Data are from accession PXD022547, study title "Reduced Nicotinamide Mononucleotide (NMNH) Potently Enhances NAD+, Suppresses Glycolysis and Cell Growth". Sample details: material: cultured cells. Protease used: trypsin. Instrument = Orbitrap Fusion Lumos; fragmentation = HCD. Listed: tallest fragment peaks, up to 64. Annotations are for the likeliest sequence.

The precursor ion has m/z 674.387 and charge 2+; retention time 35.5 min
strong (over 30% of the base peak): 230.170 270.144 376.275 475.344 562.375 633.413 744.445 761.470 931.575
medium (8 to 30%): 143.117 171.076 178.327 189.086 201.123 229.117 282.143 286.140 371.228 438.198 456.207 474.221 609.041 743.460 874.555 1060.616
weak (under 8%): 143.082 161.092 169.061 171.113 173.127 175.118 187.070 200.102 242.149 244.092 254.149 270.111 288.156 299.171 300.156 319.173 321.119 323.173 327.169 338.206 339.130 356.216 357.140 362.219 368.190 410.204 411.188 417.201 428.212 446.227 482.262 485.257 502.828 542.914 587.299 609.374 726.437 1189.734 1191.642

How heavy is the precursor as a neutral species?
From (m/z − 1.00728) × 2 we get 1346.759 Da.

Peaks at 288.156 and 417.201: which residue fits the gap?
The observed gap, 129.045, agrees with the residue mass of glutamate (E), 129.043.

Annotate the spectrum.
y4: 633.413
y5: 761.470
y3: 562.375
y1: 376.275
y7: 931.575
whole tag: 230.170
y5-NH3: 744.445
y2: 475.344
b3-H2O: 270.144
internal VEG: 286.140
y5-H2O: 743.460
y8: 1060.616
internal VE: 229.117
b5-H2O: 456.207
y6: 874.555
b2-H2O: 171.076
b2: 189.086
internal GI-CO: 143.117
internal TV: 201.123
b5: 474.221
internal EGI-H2O: 282.143
internal IQ: 242.149
internal EG: 187.070
a2: 161.092
internal QA: 200.102
internal GIQ: 299.171
internal TV-CO: 173.127
internal EG-H2O: 169.061
internal EGIQ: 428.212
b4: 417.201
internal GI: 171.113
a5: 446.227
internal EGI: 300.156
b3: 288.156
b6: 587.299

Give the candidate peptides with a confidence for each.
STVEGIQASVK[+229.1629], probability 99%

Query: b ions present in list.
b2, b3, b4, b5 and b6.

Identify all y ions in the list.
y1, y2, y3, y4, y5, y6, y7 and y8.